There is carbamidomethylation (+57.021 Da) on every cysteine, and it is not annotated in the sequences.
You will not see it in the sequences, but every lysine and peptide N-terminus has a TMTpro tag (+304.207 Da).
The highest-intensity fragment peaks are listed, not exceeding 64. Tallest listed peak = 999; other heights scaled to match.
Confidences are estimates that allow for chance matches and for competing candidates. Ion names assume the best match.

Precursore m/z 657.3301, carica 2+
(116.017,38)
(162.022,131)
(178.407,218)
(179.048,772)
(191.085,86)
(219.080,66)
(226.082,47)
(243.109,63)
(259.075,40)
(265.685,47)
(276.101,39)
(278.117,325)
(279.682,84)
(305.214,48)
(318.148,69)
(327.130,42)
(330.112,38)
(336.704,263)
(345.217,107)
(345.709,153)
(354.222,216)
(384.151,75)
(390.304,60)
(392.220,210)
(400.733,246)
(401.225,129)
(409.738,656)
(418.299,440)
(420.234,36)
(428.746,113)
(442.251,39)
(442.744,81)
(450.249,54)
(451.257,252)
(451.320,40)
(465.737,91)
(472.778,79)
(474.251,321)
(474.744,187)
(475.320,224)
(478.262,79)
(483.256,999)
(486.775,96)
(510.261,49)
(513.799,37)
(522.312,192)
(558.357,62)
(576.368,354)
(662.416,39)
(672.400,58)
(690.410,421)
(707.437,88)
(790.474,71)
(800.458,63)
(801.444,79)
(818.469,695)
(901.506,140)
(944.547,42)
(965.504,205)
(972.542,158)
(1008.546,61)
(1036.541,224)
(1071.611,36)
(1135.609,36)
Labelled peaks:
179.048,y1
278.117,y2
305.214,tag ion
318.148,int. M(+15.99)AV
390.304,a1
418.299,b1
475.320,b2
558.357,b3-H2O
576.368,b3
662.416,a4
672.400,b4-H2O
690.410,b4
790.474,a5
800.458,b5-H2O
801.444,b5-NH3
818.469,b5
901.506,b6-CH4SO
965.504,b6
972.542,b7-CH4SO
1008.546,a7
1036.541,b7
1071.611,b8-CH4SO
1135.609,b8
Likeliest peptide: IGTNQM(+15.99)AVC
Est. probability: 0.99
Calculated mass: 1312.6440 Da | Precursor error: +1.3 ppm | Intensity explained: 44% | Bonds covered: 8 of 8 | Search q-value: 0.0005 | Source protein: Translation initiation factor eIF2B subunit alpha (EIF2B1, Q14232) | Organism: Homo sapiens

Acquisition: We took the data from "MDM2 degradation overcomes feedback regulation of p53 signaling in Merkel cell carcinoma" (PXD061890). The sample is from Homo sapiens. The proteins had been digested by trypsin. Note that the data were acquired on Orbitrap Fusion Lumos with HCD fragmentation.